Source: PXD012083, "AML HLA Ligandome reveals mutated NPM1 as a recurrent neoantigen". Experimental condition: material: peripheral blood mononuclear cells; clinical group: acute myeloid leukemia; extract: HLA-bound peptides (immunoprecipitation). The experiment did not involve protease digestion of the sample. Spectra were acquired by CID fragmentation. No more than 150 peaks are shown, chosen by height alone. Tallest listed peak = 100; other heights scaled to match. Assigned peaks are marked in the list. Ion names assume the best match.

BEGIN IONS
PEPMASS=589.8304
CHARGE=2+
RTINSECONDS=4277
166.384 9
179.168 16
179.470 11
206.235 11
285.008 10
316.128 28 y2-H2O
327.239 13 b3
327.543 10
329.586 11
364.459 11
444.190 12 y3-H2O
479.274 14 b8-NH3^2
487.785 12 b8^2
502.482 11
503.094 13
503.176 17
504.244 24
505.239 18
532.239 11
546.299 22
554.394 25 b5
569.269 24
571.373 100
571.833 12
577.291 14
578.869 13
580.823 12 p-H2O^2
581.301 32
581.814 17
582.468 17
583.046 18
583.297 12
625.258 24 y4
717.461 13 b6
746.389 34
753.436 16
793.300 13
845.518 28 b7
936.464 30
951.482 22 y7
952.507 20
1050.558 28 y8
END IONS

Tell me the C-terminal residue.
The residue is tryptophan (W).

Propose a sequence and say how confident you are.
KVVKVYQEW, 0.99

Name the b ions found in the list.
b3, b5, b6, b7 and b8.